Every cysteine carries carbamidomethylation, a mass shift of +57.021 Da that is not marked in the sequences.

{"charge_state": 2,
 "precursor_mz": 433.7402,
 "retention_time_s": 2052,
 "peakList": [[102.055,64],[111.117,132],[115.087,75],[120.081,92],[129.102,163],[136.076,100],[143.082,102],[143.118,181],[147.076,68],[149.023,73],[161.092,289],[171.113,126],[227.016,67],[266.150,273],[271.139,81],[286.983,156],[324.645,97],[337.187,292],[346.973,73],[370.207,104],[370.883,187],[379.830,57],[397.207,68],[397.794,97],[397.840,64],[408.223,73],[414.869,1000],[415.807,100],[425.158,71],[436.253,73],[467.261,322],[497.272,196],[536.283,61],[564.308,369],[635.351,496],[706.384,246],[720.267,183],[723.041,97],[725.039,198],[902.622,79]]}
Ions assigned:
161.092,y2 +AA
497.272,y6
171.113,b2 +VA
370.207,b5 +GAA
467.261,b6 +P
564.308,b7 +P
635.351,b8 +A
706.384,b9 +A
143.082,y2-18
143.118,a2
266.150,APP internal
271.139,AGAA internal
337.187,AAPP internal
408.223,PPAAA internal
Likeliest peptide: VAGAAPPAAAA
Match probability: 99%
Also possible: none found
Modified residues: none
Theoretical neutral mass: 865.4658 Da
Mass error: +0.1 ppm
Matched intensity: 47%
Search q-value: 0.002

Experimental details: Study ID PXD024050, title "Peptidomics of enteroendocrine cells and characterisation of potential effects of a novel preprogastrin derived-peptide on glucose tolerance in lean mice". The sample was sourced from Mus musculus. The peptides were measured without protease digestion. The data come from Q Exactive.